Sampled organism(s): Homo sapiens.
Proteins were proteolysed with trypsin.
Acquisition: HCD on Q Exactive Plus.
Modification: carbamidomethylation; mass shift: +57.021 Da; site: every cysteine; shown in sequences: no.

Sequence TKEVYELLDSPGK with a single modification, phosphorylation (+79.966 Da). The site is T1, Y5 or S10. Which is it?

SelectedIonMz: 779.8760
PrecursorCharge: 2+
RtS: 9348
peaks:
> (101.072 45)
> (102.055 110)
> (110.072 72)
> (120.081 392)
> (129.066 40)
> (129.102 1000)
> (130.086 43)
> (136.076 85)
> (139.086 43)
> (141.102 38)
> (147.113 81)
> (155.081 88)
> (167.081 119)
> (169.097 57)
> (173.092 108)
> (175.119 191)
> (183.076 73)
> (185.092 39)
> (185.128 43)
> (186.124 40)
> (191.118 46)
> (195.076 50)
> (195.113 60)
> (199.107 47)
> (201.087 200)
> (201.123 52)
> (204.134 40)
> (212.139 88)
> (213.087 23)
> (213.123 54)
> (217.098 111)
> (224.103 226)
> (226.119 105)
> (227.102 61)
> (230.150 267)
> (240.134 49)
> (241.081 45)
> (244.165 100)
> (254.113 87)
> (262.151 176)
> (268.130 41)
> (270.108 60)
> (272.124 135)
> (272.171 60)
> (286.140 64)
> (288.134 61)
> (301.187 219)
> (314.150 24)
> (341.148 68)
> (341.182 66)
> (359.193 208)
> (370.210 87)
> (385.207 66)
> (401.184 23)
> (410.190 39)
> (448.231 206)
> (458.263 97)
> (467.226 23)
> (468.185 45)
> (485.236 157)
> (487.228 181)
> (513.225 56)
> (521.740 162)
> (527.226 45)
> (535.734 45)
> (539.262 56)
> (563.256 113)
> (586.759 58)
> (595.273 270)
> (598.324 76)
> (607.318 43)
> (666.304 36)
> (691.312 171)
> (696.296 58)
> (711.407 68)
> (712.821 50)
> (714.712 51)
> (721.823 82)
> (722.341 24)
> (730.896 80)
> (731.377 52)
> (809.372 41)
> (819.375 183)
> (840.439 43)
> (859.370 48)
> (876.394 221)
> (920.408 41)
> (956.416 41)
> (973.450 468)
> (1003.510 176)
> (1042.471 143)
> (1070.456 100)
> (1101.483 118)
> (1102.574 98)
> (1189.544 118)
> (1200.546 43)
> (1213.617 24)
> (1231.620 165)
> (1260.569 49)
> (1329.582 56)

The ion evidence from y4 at 468.185, y6 at 696.296 and y7 at 809.372 matches a modified S10 and not a modification on Y5. b2 at 230.150, b3 at 359.193 and y9 at 1101.483 can be matched with the modification on S10, but not with it on T1. Modification site S10, peptide TKEVYELLDS[Phospho]PGK.

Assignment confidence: very high
Matched peaks:
  102.055 E immonium
  129.102 y1-18
  130.086 y1-17
  136.076 Y immonium
  147.113 y1
  186.124 y2-18
  204.134 y2
  212.139 b2-18
  213.123 b2-17
  230.150 b2
  301.187 y3
  341.182 b3-18
  359.193 b3
  370.210 y4-98
  458.263 b4
  468.185 y4
  485.236 y5-98
  598.324 y6-98
  696.296 y6
  711.407 y7-98
  730.896 prec-98(2+)
  809.372 y7
  840.439 y8-98
  920.408 y8-18
  1003.510 y9-98
  1101.483 y9
  1102.574 y10-98
  1200.546 y10
  1231.620 y11-98
  1329.582 y11